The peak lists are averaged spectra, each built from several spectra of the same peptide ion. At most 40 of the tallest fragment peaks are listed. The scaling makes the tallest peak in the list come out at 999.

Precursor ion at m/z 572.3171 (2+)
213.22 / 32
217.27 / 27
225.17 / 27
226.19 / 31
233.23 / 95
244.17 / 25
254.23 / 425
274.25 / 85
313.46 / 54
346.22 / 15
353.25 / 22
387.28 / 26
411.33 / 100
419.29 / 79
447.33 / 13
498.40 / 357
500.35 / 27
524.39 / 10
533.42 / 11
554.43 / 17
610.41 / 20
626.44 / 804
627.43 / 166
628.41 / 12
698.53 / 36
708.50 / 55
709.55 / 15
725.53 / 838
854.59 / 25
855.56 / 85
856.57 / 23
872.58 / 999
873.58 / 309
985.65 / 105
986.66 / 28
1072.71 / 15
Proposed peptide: ASIFVQSHVR
Reliability: confident, 99%
Elemental formula: C51H82N16O14
Calculated mass: 1142.6196 Da
Explained intensity: 91%
Cleavages seen: 8 of 9
Matched peaks: a3+ 244.17; b3-H2O+ 254.23; y2+ 274.25; y3+ 411.33; b4+ 419.29; y4+ 498.40; b5-H2O+ 500.35; y5+ 626.44; y5+ 13C 627.43; y6-NH3+ 708.50; y6-NH3+ 13C 709.55; y6+ 725.53; y7-H2O+ 854.59; y7-NH3+ 855.56; y7-NH3+ 13C 856.57; y7+ 872.58; y7+ 13C 873.58; y8+ 985.65; y8+ 13C 986.66; y9+ 1072.71

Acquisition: The sample is from Zea mays. The experiment used HCD for fragmentation. Fragment tolerance: 0.5 m/z.